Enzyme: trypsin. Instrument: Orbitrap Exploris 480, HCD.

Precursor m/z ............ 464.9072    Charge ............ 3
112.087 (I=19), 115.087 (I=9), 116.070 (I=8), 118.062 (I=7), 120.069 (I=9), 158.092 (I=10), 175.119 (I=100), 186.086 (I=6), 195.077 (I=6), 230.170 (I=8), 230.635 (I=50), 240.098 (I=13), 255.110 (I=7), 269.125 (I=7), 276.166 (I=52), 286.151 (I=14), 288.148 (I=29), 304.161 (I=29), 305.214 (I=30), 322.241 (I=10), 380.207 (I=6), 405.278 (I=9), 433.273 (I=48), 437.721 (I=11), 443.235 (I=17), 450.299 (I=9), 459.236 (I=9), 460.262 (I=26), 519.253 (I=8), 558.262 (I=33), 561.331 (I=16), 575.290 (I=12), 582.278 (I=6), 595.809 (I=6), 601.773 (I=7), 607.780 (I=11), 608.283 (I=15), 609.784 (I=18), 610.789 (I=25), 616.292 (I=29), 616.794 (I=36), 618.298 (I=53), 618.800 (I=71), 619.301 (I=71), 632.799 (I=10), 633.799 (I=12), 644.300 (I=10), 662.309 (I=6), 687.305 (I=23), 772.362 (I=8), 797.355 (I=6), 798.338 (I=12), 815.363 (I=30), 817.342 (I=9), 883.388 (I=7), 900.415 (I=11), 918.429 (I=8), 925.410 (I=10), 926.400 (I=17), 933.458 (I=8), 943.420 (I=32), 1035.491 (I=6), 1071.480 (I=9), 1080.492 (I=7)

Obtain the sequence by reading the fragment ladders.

Precursor m/z 464.9072, charge 3+, neutral mass 1391.700 Da.

y series, reading in from the C-terminus, initial value water plus a proton (19.018):
y1 175.119: +156.101 = R
y2 304.161: +129.042 = E
y3 460.262: +156.101 = R
y4 575.290: +115.028 = D
MH+ exceeds the last y ion by 817.42, corresponding to unidentified residues

b ions: N-terminus first, starting mass one proton (1.007):
b1 433.273: +432.266 = Q with the terminal +304.21
b2 561.331: +128.058 = Q
b? 933.458: +372.127 = unidentified residues
The last b ion falls 441.24 short of MH+ minus water, which corresponds to unidentified residues

b 561.331 plus y 575.290 differs from the neutral mass plus two protons by 257.09 = a gap consistent with C(+57.02) + P, or E + Q

What the steps support is [TMTpro]-QQ<257.09>DRER; they leave the rest open.

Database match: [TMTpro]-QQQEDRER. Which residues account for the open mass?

257.09 Da is QE, whose residues add up to 257.101.
The peptide's calculated mass is 1391.708 Da.

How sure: 0.99
Peak assignments: 112.087 is immonium R-NH3, 158.092 is y1-NH3, 175.119 is y1, 230.635 is y3++, 286.151 is y2-H2O, 288.148 is y4++, 304.161 is y2, 305.214 is whole tag, 405.278 is a1, 433.273 is b1, 443.235 is y3-NH3, 459.236 is p-NH3+++, 460.262 is y3, 558.262 is y4-NH3, 561.331 is b2, 575.290 is y4, 687.305 is y5-NH3, 815.363 is y6-NH3, 933.458 is b5, 943.420 is y7-NH3